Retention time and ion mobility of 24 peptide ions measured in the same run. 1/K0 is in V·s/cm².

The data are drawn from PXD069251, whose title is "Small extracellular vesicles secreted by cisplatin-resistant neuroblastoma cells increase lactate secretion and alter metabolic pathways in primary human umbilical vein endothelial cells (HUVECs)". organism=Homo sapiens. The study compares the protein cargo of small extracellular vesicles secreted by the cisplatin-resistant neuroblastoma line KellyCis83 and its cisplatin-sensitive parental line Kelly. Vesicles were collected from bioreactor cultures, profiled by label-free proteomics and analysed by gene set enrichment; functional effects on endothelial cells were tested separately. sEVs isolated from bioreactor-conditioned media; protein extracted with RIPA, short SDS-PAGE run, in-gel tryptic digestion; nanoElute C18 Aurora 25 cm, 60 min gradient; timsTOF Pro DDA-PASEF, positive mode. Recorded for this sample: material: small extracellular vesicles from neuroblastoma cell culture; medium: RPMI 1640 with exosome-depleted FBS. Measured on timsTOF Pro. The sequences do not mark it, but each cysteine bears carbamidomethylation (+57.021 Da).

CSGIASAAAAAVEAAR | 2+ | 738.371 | 33.8 min | 0.991
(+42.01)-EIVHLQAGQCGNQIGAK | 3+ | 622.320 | 26.8 min | 0.860
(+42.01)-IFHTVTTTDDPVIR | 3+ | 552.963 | 39.7 min | 0.784
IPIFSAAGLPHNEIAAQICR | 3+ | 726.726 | 41.1 min | 0.901
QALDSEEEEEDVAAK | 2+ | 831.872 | 18.5 min | 1.035
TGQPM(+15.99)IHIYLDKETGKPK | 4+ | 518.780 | 18.6 min | 0.806
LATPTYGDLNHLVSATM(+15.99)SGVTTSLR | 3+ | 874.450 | 43.6 min | 1.005
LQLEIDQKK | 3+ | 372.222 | 17.6 min | 0.703
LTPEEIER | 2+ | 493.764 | 18.0 min | 0.816
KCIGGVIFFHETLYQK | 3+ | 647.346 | 32.7 min | 0.930
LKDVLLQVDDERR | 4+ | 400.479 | 22.8 min | 0.738
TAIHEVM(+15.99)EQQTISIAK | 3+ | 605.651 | 21.4 min | 0.823
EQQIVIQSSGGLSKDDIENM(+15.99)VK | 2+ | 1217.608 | 28.3 min | 1.290
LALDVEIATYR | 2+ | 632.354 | 38.6 min | 0.923
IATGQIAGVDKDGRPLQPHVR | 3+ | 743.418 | 19.2 min | 0.961
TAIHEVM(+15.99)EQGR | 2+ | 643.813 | 9.9 min | 0.912
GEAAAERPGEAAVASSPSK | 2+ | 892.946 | 11.3 min | 1.112
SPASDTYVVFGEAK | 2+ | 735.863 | 30.3 min | 0.993
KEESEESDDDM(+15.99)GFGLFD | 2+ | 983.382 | 38.1 min | 1.090
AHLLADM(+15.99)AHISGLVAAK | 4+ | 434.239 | 26.1 min | 0.746
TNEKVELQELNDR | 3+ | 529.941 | 18.8 min | 0.788
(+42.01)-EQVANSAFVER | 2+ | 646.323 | 25.2 min | 0.923
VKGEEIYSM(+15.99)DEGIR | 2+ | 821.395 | 18.2 min | 1.029
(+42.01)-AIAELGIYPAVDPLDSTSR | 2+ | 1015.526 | 50.8 min | 1.172